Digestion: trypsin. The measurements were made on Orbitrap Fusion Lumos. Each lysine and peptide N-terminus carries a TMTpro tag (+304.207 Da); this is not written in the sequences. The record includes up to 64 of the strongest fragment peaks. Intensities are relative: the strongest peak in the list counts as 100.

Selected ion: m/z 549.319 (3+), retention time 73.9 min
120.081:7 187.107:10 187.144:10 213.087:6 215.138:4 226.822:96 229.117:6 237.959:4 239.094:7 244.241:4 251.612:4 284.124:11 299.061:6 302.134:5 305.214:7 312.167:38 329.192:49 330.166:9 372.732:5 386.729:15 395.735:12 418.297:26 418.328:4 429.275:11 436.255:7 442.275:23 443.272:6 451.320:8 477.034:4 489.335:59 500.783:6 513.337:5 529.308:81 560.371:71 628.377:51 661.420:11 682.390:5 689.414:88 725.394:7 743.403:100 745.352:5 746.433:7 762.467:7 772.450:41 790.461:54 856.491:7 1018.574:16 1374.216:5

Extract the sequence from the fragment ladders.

The uncharged mass of the precursor at m/z 549.319 (3+) is 1644.935 Da.

The y series goes from the C-terminus, and its starting value is water plus a proton (19.018):
y ion 329.192: +310.174 = a gap (residues unknown)
y ion 442.275: +113.083 = L/I
y ion 529.308: +87.033 = S
y ion 628.377: +99.069 = V
y ion 743.403: +115.026 = D
y ion 856.491: +113.088 = L/I
Gap from the last y ion to MH+: 789.45 = a gap (residues unknown)

Starting from a proton (1.007), the b series reads from the N-terminus:
b1 418.297: +417.290 = L/I with the terminal +304.21
b2 489.335: +71.038 = A
b3 560.371: +71.036 = A
b4 689.414: +129.043 = E
b5 790.461: +101.047 = T
b7 1018.574: +228.113 = possibly D + L/I, or E + V, or M + P

The steps fix LAAETLDVSL[310.174 Da], where a mass stands for residues that they leave open. L is written for L/I.

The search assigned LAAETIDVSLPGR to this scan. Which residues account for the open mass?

PGR weighs 310.175, for the gap of 310.174.
Its calculated mass is 1644.937 Da, and the precursor gives 1644.935.

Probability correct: 0.99
Labelled peaks: 743.40 is y7; 689.41 is b4; 529.31 is y5; 560.37 is b3; 489.34 is b2; 790.46 is b5; 628.38 is y6; 329.19 is y3; 772.45 is b5-H2O; 312.17 is y3-NH3; 418.30 is b1; 442.28 is y4; 1018.57 is b7; 661.42 is a4; 284.12 is internal-AET-H2O; 187.14 is internal-TI-CO; 187.11 is internal-VS; 330.17 is internal-TID; 305.21 is tag ion; 856.49 is y8; 725.39 is y7-H2O; 762.47 is a5; 229.12 is internal-ID; 302.13 is internal-AET; 215.14 is internal-TI